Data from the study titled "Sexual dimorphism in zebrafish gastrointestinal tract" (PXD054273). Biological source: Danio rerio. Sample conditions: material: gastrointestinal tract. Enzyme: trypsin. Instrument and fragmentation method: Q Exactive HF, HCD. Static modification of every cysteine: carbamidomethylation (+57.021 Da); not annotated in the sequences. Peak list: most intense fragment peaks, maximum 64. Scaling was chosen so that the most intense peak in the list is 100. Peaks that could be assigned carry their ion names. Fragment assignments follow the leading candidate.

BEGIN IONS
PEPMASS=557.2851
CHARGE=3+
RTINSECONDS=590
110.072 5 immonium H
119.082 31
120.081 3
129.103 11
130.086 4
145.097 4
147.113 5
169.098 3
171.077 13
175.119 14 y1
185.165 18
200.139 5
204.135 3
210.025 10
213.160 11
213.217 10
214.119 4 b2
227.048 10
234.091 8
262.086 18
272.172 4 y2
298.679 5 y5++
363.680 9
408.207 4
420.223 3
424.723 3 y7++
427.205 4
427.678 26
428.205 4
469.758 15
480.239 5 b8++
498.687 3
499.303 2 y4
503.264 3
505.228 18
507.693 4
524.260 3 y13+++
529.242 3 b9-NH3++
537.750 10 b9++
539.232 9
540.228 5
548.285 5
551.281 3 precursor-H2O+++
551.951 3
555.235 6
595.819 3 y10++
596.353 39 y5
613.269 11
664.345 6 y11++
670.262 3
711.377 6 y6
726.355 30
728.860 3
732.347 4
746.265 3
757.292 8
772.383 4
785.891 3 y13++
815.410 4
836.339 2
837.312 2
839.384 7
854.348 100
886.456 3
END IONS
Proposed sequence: VNEHKVDHDPLNPR
Conf.: 99%
Formula: C71H112N24O23 | Calculated mass: 1668.8332 Da | Precursor error: +0.2 ppm | Intensity explained: 20% | Bonds covered: 10 of 13 | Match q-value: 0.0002 | Observed mass: 1668.833 Da | Order not fixed by the main ion series: K5-D7, L11-N12